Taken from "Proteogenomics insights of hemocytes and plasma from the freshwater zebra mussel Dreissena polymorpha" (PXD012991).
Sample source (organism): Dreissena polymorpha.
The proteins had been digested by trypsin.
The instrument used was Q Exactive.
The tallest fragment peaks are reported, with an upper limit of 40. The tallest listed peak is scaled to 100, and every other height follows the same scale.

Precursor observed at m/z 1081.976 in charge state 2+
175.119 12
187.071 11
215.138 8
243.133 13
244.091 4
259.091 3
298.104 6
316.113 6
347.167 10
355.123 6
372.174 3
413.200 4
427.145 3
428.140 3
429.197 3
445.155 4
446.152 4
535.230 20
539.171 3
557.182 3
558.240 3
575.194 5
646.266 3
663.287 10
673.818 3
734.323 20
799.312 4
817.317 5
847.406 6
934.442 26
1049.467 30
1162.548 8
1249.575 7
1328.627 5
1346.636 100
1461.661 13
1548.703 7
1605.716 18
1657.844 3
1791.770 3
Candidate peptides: {"IEEGEGSDPSIDSLAQGMGDR": "confident, 99%"}
Formula: C86H139N25O38S
Share of listed intensity explained: 93%
Bonds covered: 17 of 20
Source protein: Pyruvate kinase (DPMN_181123, A0A9D4I507)
Position in protein: 606-626
Residues whose order the peaks leave open: I1-E2, G17-M18, G19-D20
Peaks accounted for: 175.119 is y1 | 187.071 is internal EG | 215.138 is a2 | 243.133 is b2 | 244.091 is internal GEG | 259.091 is internal EE | 298.104 is internal EEG-18 | 316.113 is internal EEG | 347.167 is y3 | 372.174 is b3 | 413.200 is internal DPSI | 429.197 is b4 | 445.155 is internal EEGE | 535.230 is y5 | 558.240 is b5 | 646.266 is y6-17 | 663.287 is y6 | 673.818 is y13^2 | 734.323 is y7 | 799.312 is b8-18 | 817.317 is b8 | 847.406 is y8 | 934.442 is y9 | 1049.467 is y10 | 1162.548 is y11 | 1249.575 is y12 | 1328.627 is y13-18 | 1346.636 is y13 | 1461.661 is y14 | 1548.703 is y15 | 1605.716 is y16 | 1791.770 is y18